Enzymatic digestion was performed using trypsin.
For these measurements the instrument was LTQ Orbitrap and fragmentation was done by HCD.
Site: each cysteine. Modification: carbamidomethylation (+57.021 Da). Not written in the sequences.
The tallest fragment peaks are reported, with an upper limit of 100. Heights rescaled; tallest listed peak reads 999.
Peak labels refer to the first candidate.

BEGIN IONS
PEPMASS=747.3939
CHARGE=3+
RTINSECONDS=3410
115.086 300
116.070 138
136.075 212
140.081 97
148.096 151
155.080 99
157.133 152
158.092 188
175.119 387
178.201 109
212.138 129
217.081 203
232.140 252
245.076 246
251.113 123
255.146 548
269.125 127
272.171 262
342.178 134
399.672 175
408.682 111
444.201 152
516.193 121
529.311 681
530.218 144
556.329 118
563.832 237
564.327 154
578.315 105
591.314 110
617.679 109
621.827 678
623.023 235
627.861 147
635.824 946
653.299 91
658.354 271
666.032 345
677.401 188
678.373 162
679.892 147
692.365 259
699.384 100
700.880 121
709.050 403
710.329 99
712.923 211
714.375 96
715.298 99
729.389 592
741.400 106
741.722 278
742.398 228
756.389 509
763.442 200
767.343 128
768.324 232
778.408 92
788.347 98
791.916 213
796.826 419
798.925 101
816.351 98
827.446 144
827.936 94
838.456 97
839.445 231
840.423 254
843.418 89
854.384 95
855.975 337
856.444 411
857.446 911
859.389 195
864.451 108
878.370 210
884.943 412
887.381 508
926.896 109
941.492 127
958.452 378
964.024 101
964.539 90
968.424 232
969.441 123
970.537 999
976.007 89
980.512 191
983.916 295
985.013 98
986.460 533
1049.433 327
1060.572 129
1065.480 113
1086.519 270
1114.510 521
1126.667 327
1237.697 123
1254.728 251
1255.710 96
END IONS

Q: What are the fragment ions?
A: y(1) = 175.119; y(2) = 272.171; y(5) = 529.311; y(6) = 658.354; y(7) = 729.389; y(8) = 857.446; y(9) = 970.537; y(10) = 1126.667; y(10)^2 = 563.832; y(11) = 1254.728; y(11)^2 = 627.861; y(12)^2 = 677.401; y(13)^2 = 712.923; y(14)^2 = 763.442; y(16)^2 = 855.975; y(17)^3 = 623.023; y(19)^3 = 709.050; b(2) = 245.076; b(4) = 530.218; b(6) = 715.298; b(7) = 816.351; b(7)^2 = 408.682; b(8) = 887.381; b(8)^2 = 444.201; b(9) = 986.460; b(10) = 1114.510; b(11)^2 = 635.824; b(12)^2 = 692.365; b(13)^2 = 756.389; b(14)^2 = 791.916; b(15)^2 = 856.444; b(16)^2 = 884.943; b(17)^2 = 941.492; b(18)^2 = 985.013; y(1)-NH3 = 158.092; y(2)-NH3 = 255.146; y(3)-NH3 = 342.178; y(8)-H2O = 839.445; y(8)-NH3 = 840.423; y(11)-NH3 = 1237.697; b(7)-H2O^2 = 399.672; b(9)-H2O = 968.424; b(9)-NH3 = 969.441; b(18)-H2O^2 = 976.007; a(2) = 217.081; a(8) = 859.389; a(10) = 1086.519; precursor-H2O^3 = 741.400; precursor-NH3^3 = 741.722

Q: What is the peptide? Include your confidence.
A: DEERGQTAVQK[Dimethyl]LQAEGLSPR
Estimated confidence: 90%